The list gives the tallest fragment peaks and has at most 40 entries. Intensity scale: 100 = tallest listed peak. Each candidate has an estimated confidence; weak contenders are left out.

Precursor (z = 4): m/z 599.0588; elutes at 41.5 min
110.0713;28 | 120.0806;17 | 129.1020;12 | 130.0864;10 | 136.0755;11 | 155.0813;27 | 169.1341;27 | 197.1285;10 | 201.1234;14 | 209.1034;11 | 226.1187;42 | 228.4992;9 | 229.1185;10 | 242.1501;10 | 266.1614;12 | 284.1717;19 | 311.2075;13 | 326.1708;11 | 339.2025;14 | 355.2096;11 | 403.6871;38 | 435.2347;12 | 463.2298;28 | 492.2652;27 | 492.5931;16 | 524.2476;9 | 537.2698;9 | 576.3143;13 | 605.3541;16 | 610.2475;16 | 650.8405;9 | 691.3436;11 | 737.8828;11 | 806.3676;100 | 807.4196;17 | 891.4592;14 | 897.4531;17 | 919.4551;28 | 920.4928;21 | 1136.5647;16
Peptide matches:
1. (+26)-AVEHLDDLPGALSELSDLHAHK, probability 85%
2. something else, probability 15%
PTMs: an acetaldehyde adduct on the N-terminus | Monoisotopic mass: 2392.2023 Da | Intensity explained: 84% | Backbone bonds with an ion: 15 of 21 | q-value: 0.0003 | Source protein: Hemoglobin subunit alpha (HBA, P01966) | Position in protein: 70-91 | Organism: Bos taurus | Neutral mass: 2392.206 Da | Order not fixed by the main ion series: A1-V2, P9-G10, A11-L12, S13-E14, S16-D17, H21-K22
Peak labels: 110.0713 Imm-H | 129.1020 y1-H2O+ | 130.0864 y1-NH3+ | 155.0813 internal-PG | 169.1341 a2+ | 197.1285 b2+ | 201.1234 internal-LS | 209.1034 internal-HA | 226.1187 internal-PGA | 229.1185 internal-VE | 242.1501 internal-GAL | 266.1614 y2-H2O+ | 284.1717 y2+ | 326.1708 b3+ | 339.2025 internal-LPGA | 355.2096 y3+ | 403.6871 b7++ | 435.2347 a4+ | 463.2298 b4+ | 492.2652 y4+ | 537.2698 b10++ | 576.3143 b5+ | 605.3541 y5+ | 691.3436 b6+ | 737.8828 y14++ | 806.3676 b7+ | 807.4196 y7+ | 891.4592 a8+ | 919.4551 b8+ | 920.4928 y8+ | 1136.5647 y10+

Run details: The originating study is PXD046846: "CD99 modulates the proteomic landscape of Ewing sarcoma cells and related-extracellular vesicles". The sample derives from Homo sapiens. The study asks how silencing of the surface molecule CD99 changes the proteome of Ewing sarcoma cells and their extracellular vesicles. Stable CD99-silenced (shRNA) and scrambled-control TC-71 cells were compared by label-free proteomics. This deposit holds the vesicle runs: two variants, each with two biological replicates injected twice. Recorded for this sample: strain: TC-71; material: extracellular vesicles from cell culture medium; health: Ewing sarcoma; medium: IMDM with 10% vesicle-depleted fetal bovine serum; time: 24 h conditioning; extract: RIPA lysate, tryptic digest. Enzymatic digestion was performed using trypsin. The instrument was Q Exactive.